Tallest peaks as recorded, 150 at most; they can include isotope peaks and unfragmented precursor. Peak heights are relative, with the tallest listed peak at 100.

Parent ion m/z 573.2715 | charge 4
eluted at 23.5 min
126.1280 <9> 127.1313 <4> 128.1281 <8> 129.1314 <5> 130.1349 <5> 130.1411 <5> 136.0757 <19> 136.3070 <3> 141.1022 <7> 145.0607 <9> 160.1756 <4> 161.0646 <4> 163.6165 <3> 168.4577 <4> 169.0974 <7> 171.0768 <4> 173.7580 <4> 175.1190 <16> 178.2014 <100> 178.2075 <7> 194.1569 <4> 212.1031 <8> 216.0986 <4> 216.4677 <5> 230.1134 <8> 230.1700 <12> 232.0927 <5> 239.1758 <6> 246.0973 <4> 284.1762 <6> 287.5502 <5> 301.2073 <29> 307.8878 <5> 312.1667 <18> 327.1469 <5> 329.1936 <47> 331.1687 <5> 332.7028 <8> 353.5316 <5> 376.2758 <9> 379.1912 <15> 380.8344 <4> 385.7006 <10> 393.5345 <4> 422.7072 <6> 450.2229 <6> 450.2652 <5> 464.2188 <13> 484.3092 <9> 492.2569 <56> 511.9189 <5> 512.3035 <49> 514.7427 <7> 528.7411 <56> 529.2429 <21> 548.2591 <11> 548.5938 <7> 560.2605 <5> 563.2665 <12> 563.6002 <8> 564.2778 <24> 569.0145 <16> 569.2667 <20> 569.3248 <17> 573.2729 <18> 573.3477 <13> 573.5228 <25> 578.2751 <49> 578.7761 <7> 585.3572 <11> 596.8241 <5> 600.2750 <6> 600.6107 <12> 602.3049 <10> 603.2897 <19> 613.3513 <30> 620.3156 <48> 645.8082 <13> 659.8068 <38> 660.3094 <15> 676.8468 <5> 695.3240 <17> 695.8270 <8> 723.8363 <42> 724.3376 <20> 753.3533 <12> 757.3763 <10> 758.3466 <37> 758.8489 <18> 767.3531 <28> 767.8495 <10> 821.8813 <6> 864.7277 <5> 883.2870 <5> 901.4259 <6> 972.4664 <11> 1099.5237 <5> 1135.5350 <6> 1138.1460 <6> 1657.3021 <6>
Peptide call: [TMT6plex]-RDC[Carbamidomethyl]HEEVYAGSHQYPGR - 0.99
Mods: a TMT 6/10/11-plex tag on the N-terminus and carbamidomethylation on C3
Bonds covered: 12 of 16
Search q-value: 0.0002
Protein match: Golgi resident protein GCP60 (Acbd3, Q8BMP6)
Species: Mus musculus
Precursor neutral mass: 2289.057 Da
Stretches of unproven order: R1-C3, H4-E5, P15-G16
Peaks accounted for:
reporter ion	126.1280
reporter ion	127.1313
reporter ion	128.1281
reporter ion	129.1314
reporter ion	130.1349
reporter ion	130.1411
Y immonium	136.0757
GS internal	145.0607
y1	175.1190
AGS internal	216.0986
whole tag	230.1700
y3-NH3	312.1667
y3	329.1936
b3++	331.1687
y6++	379.1912
y7++	422.7072
b5++	464.2188
y4	492.2569
b6++	528.7411
b6++ isotope	529.2429
parent-NH3++++	569.0145
b7-H2O++	569.2667
parent++++	573.2729
parent++++ isotope	573.5228
b7++	578.2751
b7++ isotope	578.7761
b13+++	600.2750
b13+++ isotope	600.6107
y5-NH3	603.2897
y5	620.3156
b8++	659.8068
b8++ isotope	660.3094
b9++	695.3240
b9++ isotope	695.8270
b10++	723.8363
b10++ isotope	724.3376
y6	757.3763
b11-H2O++	758.3466
b11-H2O++ isotope	758.8489
b11++	767.3531
b11++ isotope	767.8495
y8	901.4259
y9	972.4664
y10	1135.5350

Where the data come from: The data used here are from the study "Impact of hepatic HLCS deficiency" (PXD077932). Sampled organism(s): Mus musculus. Study of how liver-specific loss of the biotin ligase Hlcs, which removes all biotin-dependent carboxylation, changes the liver proteome. Livers of 24 h fasted Hlcs floxed mice injected with eGFP (control) or iCre virus were pooled in one TMT 10-plex set and fractionated into 24 fractions. The sample: run type: fraction series; material: liver; genotype: Hlcs floxed; time: 24 h fasted; tmt mix: eGFP-injected control and iCre-injected Hlcs liver knockout; fraction: 4. Protease used: trypsin. Spectra were acquired by HCD fragmentation; the instrument was Orbitrap Fusion Lumos.